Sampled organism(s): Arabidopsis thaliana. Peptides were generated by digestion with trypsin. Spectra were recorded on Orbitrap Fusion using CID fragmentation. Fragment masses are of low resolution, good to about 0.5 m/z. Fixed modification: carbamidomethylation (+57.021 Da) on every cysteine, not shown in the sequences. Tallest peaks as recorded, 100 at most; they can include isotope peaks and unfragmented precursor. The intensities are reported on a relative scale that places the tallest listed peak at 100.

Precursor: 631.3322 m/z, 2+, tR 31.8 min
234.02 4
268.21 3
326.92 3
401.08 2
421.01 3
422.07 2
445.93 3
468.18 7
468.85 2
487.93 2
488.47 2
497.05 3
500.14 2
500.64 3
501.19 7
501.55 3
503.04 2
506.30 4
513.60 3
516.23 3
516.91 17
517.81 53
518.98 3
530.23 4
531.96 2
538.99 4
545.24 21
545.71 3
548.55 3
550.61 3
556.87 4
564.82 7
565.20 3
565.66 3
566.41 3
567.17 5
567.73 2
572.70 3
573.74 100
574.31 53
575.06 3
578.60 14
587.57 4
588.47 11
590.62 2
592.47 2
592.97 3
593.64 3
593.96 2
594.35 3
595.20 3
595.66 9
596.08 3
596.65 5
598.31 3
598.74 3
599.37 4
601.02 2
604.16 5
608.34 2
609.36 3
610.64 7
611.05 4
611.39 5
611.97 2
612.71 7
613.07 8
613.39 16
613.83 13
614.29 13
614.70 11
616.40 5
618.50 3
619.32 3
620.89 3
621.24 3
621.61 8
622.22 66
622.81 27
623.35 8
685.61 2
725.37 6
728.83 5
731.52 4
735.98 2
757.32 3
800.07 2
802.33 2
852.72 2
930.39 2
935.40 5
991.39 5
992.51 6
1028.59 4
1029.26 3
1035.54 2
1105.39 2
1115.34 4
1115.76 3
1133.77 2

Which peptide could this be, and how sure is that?
  DGPGPLHSPAVSK, 99%

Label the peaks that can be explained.
y(2)+ (234.02), y(5)+ (501.19), y(11)++ (545.24), y(12)++ (573.74), y(6)+ (588.47), prec-H2O++ (622.22), y(7)+ (725.37), y(10)+ (992.51), b(11)+ (1028.59)

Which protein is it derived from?
Eukaryotic translation initiation factor isoform 4G-1 (EIF(ISO)4G1, Q93ZT6), residues 535 to 547 (shared; other genes: 1).